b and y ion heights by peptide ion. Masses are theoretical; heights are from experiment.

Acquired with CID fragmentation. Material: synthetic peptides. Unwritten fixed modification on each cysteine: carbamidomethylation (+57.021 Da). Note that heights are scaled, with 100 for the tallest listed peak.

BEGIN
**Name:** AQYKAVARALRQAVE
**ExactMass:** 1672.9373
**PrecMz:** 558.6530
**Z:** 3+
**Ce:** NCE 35
peak_mz | Rel. Int. | Annotation
---: | ---: | ---:
200.103 | 7 | b2+
246.134 | 1 | b4++
247.129 | 1 | y2+
318.166 | 1 | y3+
331.187 | 1 | b6++
358.208 | 1 | y6++
363.166 | 3 | b3+
444.756 | 2 | b8++
446.225 | 1 | y4+
471.778 | 1 | y8++
480.275 | 1 | b9++
491.261 | 1 | b4+
507.296 | 2 | y9++
556.830 | 1 | y10++
592.349 | 29 | y11++
602.326 | 1 | y5+
614.867 | 2 | b11++
656.396 | 27 | y12++
661.367 | 1 | b6+
678.897 | 1 | b12++
714.415 | 3 | b13++
715.410 | 2 | y6+
732.404 | 1 | b7+
737.928 | 100 | y13++
763.949 | 7 | b14++
786.447 | 2 | y7+
801.957 | 2 | y14++
888.505 | 1 | b8+
942.548 | 1 | y8+
959.542 | 1 | b9+
1013.585 | 1 | y9+
1112.653 | 1 | y10+
1311.786 | 1 | y12+
END

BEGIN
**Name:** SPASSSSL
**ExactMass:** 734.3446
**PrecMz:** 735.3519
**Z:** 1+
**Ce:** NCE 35
peak_mz | Rel. Int. | Annotation
---: | ---: | ---:
219.134 | 2 | y2+
256.129 | 44 | b3+
306.166 | 15 | y3+
343.161 | 78 | b4+
393.198 | 8 | y4+
430.193 | 61 | b5+
480.230 | 87 | y5+
517.225 | 90 | b6+
551.267 | 45 | y6+
604.257 | 100 | b7+
648.320 | 27 | y7+
END

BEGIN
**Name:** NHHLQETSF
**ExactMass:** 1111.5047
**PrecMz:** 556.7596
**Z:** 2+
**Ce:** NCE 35
peak_mz | Rel. Int. | Annotation
---: | ---: | ---:
166.086 | 8 | y1+
252.109 | 11 | b2+
253.118 | 33 | y2+
315.659 | 5 | b5++
354.166 | 11 | y3+
380.180 | 14 | b6++
389.168 | 6 | b3+
430.704 | 45 | b7++
431.209 | 45 | y7++
474.220 | 100 | b8++
483.209 | 18 | y4+
499.738 | 2 | y8++
502.252 | 18 | b4+
611.267 | 8 | y5+
630.311 | 35 | b5+
724.351 | 3 | y6+
759.353 | 34 | b6+
860.401 | 23 | b7+
861.410 | 17 | y7+
947.433 | 6 | b8+
998.469 | 1 | y8+
END

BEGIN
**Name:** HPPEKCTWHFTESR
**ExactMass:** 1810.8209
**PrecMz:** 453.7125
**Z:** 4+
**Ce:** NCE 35
peak_mz | Rel. Int. | Annotation
---: | ---: | ---:
175.119 | 1 | y1+
197.108 | 1 | b5+++
231.111 | 1 | b4++
235.119 | 5 | b2+
250.451 | 1 | b6+++
262.151 | 10 | y2+
284.134 | 1 | b7+++
295.158 | 1 | b5++
320.158 | 6 | y5++
321.487 | 1 | y7+++
332.172 | 2 | b3+
346.160 | 1 | b8+++
355.170 | 1 | y8+++
375.174 | 2 | b6++
388.688 | 4 | y6++
391.194 | 6 | y3+
391.847 | 8 | b9+++
408.514 | 11 | y9+++
440.870 | 8 | b10+++
461.214 | 4 | b4+
474.552 | 3 | b11+++
481.728 | 2 | y7++
492.241 | 12 | y4+
494.226 | 2 | y11+++
518.737 | 10 | b8++
526.577 | 14 | y12+++
532.251 | 7 | y8++
558.928 | 100 | y13+++
587.267 | 18 | b9++
589.309 | 4 | b5+
612.267 | 14 | y9++
639.310 | 6 | y5+
660.801 | 1 | b10++
676.314 | 2 | y10++
711.325 | 1 | b11++
740.836 | 1 | y11++
749.340 | 1 | b6+
775.846 | 1 | b12++
776.369 | 1 | y6+
789.362 | 3 | y12++
819.362 | 1 | b13++
850.388 | 1 | b7+
962.448 | 1 | y7+
1036.467 | 1 | b8+
1223.526 | 1 | y9+
END

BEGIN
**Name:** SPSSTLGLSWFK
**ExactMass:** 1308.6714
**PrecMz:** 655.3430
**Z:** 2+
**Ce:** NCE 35
peak_mz | Rel. Int. | Annotation
---: | ---: | ---:
185.092 | 1 | b2+
272.124 | 5 | b3+
294.181 | 9 | y2+
359.156 | 4 | b4+
369.203 | 1 | y6++
460.204 | 7 | b5+
476.269 | 2 | y8++
480.261 | 14 | y3+
519.785 | 4 | y9++
563.301 | 8 | y10++
567.293 | 42 | y4+
573.288 | 17 | b6+
611.827 | 28 | y11++
630.309 | 3 | b7+
680.377 | 14 | y5+
737.398 | 100 | y6+
743.393 | 11 | b8+
830.425 | 5 | b9+
850.482 | 73 | y7+
951.530 | 46 | y8+
1016.505 | 5 | b10+
1038.562 | 37 | y9+
1125.594 | 33 | y10+
1163.573 | 7 | b11+
1222.647 | 1 | y11+
END